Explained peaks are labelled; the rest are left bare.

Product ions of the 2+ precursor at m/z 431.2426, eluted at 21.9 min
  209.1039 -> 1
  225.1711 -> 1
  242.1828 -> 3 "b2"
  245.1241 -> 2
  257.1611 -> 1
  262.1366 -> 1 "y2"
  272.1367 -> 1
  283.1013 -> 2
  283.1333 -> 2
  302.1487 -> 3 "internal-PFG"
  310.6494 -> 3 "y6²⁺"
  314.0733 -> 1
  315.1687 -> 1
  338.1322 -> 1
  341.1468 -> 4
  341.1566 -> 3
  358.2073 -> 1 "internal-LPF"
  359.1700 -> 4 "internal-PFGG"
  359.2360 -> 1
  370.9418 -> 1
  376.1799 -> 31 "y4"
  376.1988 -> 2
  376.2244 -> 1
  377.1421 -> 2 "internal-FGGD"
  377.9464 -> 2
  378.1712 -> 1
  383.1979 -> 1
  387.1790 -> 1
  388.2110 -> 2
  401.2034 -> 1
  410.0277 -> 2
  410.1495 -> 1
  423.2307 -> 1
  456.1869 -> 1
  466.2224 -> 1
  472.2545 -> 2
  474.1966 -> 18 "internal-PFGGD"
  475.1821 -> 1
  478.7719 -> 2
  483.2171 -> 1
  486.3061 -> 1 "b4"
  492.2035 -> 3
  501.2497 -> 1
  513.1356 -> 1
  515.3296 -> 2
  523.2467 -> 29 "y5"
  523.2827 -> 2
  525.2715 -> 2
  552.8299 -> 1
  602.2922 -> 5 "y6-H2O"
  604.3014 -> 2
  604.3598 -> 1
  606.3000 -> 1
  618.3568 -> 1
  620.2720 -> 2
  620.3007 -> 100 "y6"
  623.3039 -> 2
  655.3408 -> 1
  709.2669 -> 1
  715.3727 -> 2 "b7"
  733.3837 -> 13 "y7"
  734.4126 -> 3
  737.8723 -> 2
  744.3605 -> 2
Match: KLPFGGDK, confident
Backbone bonds with an ion: 6 of 7
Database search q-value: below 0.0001
Protein: DUF1353 domain-containing protein (CCNA_00218, A0A0H3C324)
Position in protein: 239-246
Stretches of unproven order: none

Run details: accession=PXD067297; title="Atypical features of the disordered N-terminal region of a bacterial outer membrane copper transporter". The analysed material came from Caulobacter vibrioides NA1000. Sample details: strain: NA1000; medium: PYE. Protein digestion was performed with trypsin. What were the spectra measured on? timsTOF Pro.